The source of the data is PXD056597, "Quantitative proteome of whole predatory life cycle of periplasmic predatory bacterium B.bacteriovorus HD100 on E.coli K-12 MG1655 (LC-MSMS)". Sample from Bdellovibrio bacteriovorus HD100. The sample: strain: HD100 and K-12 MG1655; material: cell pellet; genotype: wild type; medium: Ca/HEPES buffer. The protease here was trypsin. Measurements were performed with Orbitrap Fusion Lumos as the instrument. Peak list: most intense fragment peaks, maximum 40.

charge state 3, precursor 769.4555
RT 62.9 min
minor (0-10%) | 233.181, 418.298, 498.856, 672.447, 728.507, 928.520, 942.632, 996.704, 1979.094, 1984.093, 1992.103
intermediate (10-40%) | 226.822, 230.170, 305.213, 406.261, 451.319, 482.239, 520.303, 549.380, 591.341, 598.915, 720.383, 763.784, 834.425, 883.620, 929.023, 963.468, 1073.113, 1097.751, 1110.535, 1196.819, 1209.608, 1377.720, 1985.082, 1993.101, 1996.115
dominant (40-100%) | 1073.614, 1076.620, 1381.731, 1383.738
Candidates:
1) [+304.2071]-TNAENEFVTIK[+304.2071]K[+304.2071] (prob. 99%)
PTMs: a TMTpro tag on the N-terminus, a TMTpro tag on K11 and a TMTpro tag on K12
Calculated mass: 2305.3463 Da
Matched intensity: 43%
Bond coverage: 11 of 11
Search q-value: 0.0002
Protein: Keratin, type II cytoskeletal 1 (KRT1, P04264)
Position in protein: 278-289
Precursor neutral mass: 2305.345 Da
Stretches of unproven order: none
Identified fragments: 451.319 = y1, 883.620 = y2, 996.704 = y3, 498.856 = y3++, 1097.751 = y4, 549.380 = y4++, 1196.819 = y5, 598.915 = y5++, 672.447 = y6++, 406.261 = b1, 520.303 = b2, 591.341 = b3, 720.383 = b4, 834.425 = b5, 963.468 = b6, 1110.535 = b7, 1209.608 = b8, 928.520 = b11++, 763.784 = precursor-NH3+++, 305.213 = tag ion, 929.023 = b11++ iso1